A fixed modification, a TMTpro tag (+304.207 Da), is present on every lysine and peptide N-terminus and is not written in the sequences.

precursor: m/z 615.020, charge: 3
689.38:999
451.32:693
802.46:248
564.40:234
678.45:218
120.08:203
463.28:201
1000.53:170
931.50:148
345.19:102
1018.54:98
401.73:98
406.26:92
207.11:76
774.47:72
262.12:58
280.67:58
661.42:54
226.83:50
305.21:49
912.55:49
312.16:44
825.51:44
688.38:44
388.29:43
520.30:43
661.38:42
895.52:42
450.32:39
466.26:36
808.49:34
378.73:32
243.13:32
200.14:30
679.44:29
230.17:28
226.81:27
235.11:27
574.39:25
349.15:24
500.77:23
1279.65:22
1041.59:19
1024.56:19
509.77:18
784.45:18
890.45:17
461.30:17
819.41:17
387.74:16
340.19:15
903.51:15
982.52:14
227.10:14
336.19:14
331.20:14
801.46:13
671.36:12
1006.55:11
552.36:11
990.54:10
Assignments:
y1 451.32
y2 564.40
y3 678.45
y4 825.51
y5 912.55
y6 1041.59
b1 406.26
b2 463.28
b4 689.38
b5 802.46
b6 931.50
b7 1018.54
b9 1279.65
y3-NH3 661.42
y4-NH3 808.49
y5-NH3 895.52
y6-NH3 1024.56
b4-H2O 671.36
b5-H2O 784.45
b7-H2O 1000.53
a4 661.38
a5 774.47
a6 903.51
a7 990.54
internal-SF-CO 207.11
internal-PE 227.10
internal-SF 235.11
internal-EI 243.13
internal-FN 262.12
internal-PEI 340.19
internal-SFN 349.15
imm. F 120.08
intact tag 305.21
Candidates:
1. TGPEIESFNIK (0.99)
Formula: C71[13C]14H137N15[15N]4O25 | Share of listed intensity explained: 82% | Bonds covered: 9 of 10 | From protein: UDP-N-acetylmuramoylalanine--D-glutamate ligase (murD, Q6MIF8) | Order not fixed by the main ion series: P3-E4

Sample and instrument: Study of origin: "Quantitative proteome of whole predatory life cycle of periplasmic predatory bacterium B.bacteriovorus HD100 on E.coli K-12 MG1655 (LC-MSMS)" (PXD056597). Species sampled: Bdellovibrio bacteriovorus HD100. The protein sample was treated with trypsin for digestion. Recorded on Orbitrap Fusion Lumos.